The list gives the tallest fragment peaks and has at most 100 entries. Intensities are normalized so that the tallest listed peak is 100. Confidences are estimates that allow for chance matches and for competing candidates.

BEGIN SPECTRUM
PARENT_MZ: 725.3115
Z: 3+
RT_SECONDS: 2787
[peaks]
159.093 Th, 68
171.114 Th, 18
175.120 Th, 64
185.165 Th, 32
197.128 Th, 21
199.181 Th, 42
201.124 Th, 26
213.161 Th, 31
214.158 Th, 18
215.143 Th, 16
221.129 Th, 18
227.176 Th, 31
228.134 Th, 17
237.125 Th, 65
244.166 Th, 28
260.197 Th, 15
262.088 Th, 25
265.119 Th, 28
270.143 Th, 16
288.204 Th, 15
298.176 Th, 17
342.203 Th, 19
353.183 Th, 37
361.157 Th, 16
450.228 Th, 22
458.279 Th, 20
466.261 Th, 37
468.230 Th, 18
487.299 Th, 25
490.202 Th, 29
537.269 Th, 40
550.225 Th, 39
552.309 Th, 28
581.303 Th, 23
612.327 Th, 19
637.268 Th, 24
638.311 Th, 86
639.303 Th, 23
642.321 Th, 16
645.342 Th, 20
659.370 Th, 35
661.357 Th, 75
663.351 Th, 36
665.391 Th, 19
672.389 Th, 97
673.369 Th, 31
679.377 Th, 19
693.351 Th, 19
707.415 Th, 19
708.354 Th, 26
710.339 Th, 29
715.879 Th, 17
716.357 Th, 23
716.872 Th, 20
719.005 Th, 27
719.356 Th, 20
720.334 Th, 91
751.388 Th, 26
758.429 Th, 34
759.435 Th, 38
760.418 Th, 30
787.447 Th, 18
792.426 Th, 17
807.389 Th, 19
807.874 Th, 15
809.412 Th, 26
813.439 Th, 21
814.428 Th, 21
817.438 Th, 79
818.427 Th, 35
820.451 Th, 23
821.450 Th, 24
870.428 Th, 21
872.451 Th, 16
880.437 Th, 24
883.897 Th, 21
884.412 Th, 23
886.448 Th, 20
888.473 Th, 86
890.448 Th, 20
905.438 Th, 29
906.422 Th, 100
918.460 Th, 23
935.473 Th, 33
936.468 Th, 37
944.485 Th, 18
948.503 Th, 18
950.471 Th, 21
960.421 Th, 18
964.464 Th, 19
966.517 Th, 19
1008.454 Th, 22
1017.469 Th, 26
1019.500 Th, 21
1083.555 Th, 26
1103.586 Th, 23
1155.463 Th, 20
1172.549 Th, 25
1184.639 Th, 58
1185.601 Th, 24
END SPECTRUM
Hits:
  TC(cam)VEFDDC(cam)QIWGIC(cam)DQK | fairly high
Modified residues: carbamidomethylation on C2, carbamidomethylation on C8 and carbamidomethylation on C14
Calculated monoisotopic mass: 2172.8915 Da
Error: +9.7 ppm
Share of listed intensity explained: 14%
Backbone bonds with an ion: 8 of 16
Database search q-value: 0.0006
Source protein: Low-density lipoprotein receptor-related protein 2 (LRP2, P98164)
Protein positions: 345-361
Species: Homo sapiens
Precursor neutral mass: 2172.913 Da
Residues the ladder does not order: T1-C2, D6-Q9, G12-I13, C14-K17
Marked peaks: {"y4+": 550.23, "y6+": 720.33, "y7+": 906.42, "y8+": 1019.50, "b2+": 262.09, "b3+": 361.16, "b4+": 490.20, "b5+": 637.27, "imm. W": 159.09}

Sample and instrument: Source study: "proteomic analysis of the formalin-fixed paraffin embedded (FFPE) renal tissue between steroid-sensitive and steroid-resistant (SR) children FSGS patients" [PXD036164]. Sample source (organism): Homo sapiens. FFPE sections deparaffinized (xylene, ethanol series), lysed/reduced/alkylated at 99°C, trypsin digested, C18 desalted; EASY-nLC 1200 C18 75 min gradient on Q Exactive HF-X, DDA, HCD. Sample conditions: material: kidney biopsy, formalin-fixed paraffin-embedded; clinical group: focal segmental glomerulosclerosis (children). Protease used: trypsin. Method used for fragmentation: HCD.